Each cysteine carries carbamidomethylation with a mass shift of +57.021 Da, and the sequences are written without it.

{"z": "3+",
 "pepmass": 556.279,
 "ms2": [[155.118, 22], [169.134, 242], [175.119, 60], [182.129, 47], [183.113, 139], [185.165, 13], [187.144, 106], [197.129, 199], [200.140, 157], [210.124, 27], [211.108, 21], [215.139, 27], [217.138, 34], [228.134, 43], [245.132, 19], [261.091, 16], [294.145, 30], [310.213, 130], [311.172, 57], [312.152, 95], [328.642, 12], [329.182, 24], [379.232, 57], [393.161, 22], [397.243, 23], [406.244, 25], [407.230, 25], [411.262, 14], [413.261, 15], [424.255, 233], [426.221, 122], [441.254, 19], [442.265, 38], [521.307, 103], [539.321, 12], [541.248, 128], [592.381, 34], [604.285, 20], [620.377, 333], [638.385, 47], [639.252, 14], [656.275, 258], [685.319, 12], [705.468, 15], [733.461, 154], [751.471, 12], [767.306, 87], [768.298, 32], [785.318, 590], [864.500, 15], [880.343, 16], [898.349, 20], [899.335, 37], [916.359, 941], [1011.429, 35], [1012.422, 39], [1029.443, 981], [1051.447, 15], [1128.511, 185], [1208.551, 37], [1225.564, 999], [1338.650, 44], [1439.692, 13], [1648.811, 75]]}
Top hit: QVTLPVLMEDDNHR, 99%
Mods: none; Explained intensity: 92%; Backbone bonds with an ion: 11 of 13; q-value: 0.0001; Measured neutral mass: 1665.815 Da; Order not fixed by the main ion series: Q1-V2, N12-H13
Peak annotations:
169.134  internal PV-CO
175.119  y1
187.144  internal TL-CO
197.129  internal PV
200.140  a2
210.124  b2-H2O
211.108  b2-NH3
215.139  internal TL
217.138  internal LM-CO
228.134  b2
245.132  internal LM
261.091  internal ME
310.213  internal LPV
311.172  b3-H2O
312.152  b3-NH3
328.642  y5(2+)
329.182  b3
393.161  y6(2+)
411.262  internal VTLP
424.255  b4-H2O
426.221  y3
441.254  internal PVLM
442.265  b4
521.307  b5-H2O
539.321  b5
541.248  y4
604.285  y10-H2O(2+)
620.377  b6-H2O
638.385  b6
639.252  y5-NH3
656.275  y5
685.319  internal PVLMED
733.461  b7-H2O
751.471  b7
767.306  y6-H2O
768.298  y6-NH3
785.318  y6
864.500  b8-H2O
898.349  y7-H2O
899.335  y7-NH3
916.359  y7
1011.429  y8-H2O
1012.422  y8-NH3
1029.443  y8
1128.511  y9
1225.564  y10
1338.650  y11
1439.692  y12

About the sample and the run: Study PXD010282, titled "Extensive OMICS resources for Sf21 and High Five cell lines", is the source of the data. Species listed for the study: Spodoptera frugiperda and Trichoplusia ni. Sample conditions: strain: High Five; material: cells; extract: tryptic peptides, high pH reversed-phase prefractionated; method: MaxQuant Andromeda peak list, HCD FTMS. The digest was prepared with trypsin. These are deconvoluted peaks, so an ion of higher charge, the precursor included, can appear at its 1+ m/z.